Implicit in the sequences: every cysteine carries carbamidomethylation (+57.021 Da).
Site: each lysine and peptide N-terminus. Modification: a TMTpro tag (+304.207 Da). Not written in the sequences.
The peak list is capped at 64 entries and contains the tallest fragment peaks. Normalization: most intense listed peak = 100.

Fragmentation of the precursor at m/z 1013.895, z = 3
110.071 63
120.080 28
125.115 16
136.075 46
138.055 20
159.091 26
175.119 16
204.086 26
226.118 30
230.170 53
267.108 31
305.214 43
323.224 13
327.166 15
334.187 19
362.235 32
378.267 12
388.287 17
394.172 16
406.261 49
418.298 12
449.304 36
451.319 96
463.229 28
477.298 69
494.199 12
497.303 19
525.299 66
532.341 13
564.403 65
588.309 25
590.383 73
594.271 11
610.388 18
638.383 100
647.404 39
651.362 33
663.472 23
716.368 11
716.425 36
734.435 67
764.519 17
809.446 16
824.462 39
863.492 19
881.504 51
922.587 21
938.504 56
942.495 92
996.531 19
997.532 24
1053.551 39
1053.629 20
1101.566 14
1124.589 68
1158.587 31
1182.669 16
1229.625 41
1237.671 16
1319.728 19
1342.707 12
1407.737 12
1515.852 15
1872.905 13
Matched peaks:
- H immonium, 110.07
- F immonium, 120.08
- internal-HE, 267.11
- whole tag, 305.21
- internal-PVH, 334.19
- a1, 378.27
- b1, 406.26
- a2, 449.30
- y1, 451.32
- internal-PVHE, 463.23
- b2, 477.30
- y2, 564.40
- b3, 590.38
- internal-PVHEM, 594.27
- b4, 647.40
- y9-18^2, 651.36
- y3, 663.47
- b5-18, 716.43
- b5, 734.44
- y4, 764.52
- b6-18, 863.49
- b6, 881.50
- y6, 922.59
- b7, 996.53
- b7 M+1, 997.53
- b8, 1053.55
- y7, 1053.63
- b9, 1124.59
- y8, 1182.67
- b22-18^2, 1229.63
- b10, 1237.67
- y9, 1319.73
- b12-18, 1407.74
- y11, 1515.85
Putative IDs:
#1 TAIGSFN(deam)GALSTVPVHEMGTTVIK, firm
Modified residues: deamidation on N7
Theoretical neutral mass: 3038.6608 Da
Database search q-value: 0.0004
Measured neutral mass: 3038.663 Da
Order not shown by the fragments: S11-V13, P14-V15, G19-T20

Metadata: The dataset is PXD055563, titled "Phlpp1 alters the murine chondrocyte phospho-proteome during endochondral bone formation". The sample comes from Mus musculus. Sample details: material: chondrocytes; extract: total protein (unenriched); fraction: 09. Digestion was done with trypsin. Which instrument? Orbitrap Fusion Lumos.